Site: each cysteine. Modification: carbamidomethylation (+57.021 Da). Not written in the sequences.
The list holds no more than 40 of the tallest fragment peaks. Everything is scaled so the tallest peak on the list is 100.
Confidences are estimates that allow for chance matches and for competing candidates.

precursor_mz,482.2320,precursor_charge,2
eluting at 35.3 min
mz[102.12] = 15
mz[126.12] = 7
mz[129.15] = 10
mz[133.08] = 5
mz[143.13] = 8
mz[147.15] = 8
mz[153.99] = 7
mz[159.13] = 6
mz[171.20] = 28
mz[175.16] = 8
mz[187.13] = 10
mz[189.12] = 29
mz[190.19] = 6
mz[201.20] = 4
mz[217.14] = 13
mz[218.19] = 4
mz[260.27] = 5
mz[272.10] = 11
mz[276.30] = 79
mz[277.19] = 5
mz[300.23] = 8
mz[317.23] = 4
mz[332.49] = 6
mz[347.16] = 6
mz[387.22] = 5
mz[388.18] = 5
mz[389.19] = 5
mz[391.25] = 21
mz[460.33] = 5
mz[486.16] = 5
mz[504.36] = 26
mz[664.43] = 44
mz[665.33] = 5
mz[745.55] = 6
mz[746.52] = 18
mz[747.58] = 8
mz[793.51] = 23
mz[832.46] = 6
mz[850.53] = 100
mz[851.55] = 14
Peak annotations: 175.16 = y1 +R; 276.30 = y2 +T; 391.25 = y3 +D; 504.36 = y4 +L; 664.43 = y5 +C; 793.51 = y6 +E; 850.53 = y7 +G; 171.20 = b2 +LG; 300.23 = b3 +E; 460.33 = b4 +C; 832.46 = y7-H2O; 143.13 = a2; 272.10 = a3; 665.33 = y5 isotope; 851.55 = y7 isotope
Leading candidate: LGECLDTR (0.99)
Share of listed intensity explained: 66%
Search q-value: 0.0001
Protein: Exopolyphosphatase (DR_A0185, Q9RYW9)
Protein positions: 40-47
Taxon: Deinococcus radiodurans
Residues the ladder does not order: none

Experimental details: Proteolytic enzyme: trypsin. For these spectra the fragmentation method was HCD. Fragment tolerance: 0.5 m/z.